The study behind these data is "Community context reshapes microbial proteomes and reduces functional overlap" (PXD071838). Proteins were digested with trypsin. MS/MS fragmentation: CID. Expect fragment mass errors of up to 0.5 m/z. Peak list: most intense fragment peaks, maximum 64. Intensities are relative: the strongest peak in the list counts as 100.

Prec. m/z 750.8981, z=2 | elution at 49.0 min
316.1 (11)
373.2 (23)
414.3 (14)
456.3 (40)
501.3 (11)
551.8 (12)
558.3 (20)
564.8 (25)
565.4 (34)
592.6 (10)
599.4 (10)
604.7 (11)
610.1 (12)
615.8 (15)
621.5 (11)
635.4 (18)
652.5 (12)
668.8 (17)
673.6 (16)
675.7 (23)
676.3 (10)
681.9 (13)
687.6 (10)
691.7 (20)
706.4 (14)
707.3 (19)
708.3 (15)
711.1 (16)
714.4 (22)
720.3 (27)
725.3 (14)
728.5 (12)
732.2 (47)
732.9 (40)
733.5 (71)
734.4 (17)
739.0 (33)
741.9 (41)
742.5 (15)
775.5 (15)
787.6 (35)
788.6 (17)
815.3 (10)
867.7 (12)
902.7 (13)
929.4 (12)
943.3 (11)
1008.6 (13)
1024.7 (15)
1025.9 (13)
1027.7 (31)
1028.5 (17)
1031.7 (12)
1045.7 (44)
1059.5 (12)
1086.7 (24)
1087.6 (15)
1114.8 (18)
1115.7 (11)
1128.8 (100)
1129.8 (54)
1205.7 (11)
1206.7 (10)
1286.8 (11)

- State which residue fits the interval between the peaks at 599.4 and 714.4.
  The peaks are 115.0 apart, matching aspartate (D) with residue mass 115.0.

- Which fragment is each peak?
  - 373.2: b4+
- 456.3: y4+
- 599.4: b6+
- 714.4: b7+
- 741.9: precursor-H2O++
- 787.6: y7+
- 788.6: y7+ isotope
- 902.7: y8+
- 1027.7: b10-H2O+
- 1028.5: b10-H2O+ isotope
- 1031.7: y9+
- 1045.7: b10+
- 1128.8: y10+
- 1129.8: y10+ isotope
- 1286.8: y12+

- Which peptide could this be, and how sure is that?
  LTGTPEDPAYPVLK - 99%

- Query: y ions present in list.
  y4, y7, y8, y9, y10 and y12.

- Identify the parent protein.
  Uncharacterized protein (SAMN02745229_01249, A0A1M5X2K0, Butyrivibrio fibrisolvens), residues 25 to 38.

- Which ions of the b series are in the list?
  b4, b6, b7 and b10.